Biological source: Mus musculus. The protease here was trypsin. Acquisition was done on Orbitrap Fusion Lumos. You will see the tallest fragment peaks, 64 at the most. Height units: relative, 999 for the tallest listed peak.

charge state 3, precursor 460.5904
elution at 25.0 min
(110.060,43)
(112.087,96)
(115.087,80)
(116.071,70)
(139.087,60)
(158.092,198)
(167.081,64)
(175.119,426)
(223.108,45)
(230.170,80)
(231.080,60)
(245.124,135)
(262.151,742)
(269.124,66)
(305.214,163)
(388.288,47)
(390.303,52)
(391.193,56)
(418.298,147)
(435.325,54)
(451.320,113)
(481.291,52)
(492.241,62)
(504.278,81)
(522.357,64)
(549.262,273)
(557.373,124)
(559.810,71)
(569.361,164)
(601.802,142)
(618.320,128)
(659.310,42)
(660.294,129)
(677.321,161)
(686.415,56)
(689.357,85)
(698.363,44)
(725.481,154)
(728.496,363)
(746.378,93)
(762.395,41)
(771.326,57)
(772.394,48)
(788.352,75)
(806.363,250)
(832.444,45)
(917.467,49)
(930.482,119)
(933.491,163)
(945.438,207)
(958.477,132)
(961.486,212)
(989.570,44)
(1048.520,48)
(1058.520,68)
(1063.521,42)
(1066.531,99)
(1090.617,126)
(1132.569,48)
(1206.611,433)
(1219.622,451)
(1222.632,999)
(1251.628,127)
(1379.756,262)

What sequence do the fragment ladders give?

Taking the precursor at m/z 460.5904 with its charge of 3+, we get a neutral mass of 1378.749 Da.

From a start of water plus a proton (19.018), the y ions read from the C-terminal end:
y1 175.119: +156.101 = R
y2 262.151: +87.032 = S
y3 391.193: +129.042 = E
y4 492.241: +101.048 = T
y5 549.262: +57.021 = G
y6 677.321: +128.059 = Q
y7 806.363: +129.042 = E
Remaining mass between the last y ion and MH+: 573.39 = a gap that may be L/I + R, after taking off the terminal +304.21 (this step gives no order)

b ladder, starting at 1.007 for a proton, read from the N-terminus:
b1 418.298: +417.291 = L/I with the terminal +304.21
b 989.570: +571.272 = an unresolved gap
How far from the last b ion to MH+ minus water? 372.18 = tentatively W + W

Joining the ladders at b 418.298 and y 806.363: 156.10 = R

The peptide comes out as [TMTpro]-LREQGTESR, calculated mass 1378.749 Da. The mass differences alone cannot distinguish L from I.

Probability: 0.99
Assignments:
- 112.087: imm. R-NH3
- 158.092: y1-NH3
- 175.119: y1
- 245.124: y2-NH3
- 262.151: y2
- 305.214: intact tag
- 390.303: a1
- 391.193: y3
- 418.298: b1
- 492.241: y4
- 549.262: y5
- 557.373: b2-NH3
- 559.810: b7(2+)
- 659.310: y6-H2O
- 660.294: y6-NH3
- 677.321: y6
- 686.415: b3-NH3
- 788.352: y7-H2O
- 806.363: y7
- 945.438: y8-NH3
- 989.570: b6
- 1379.756: prec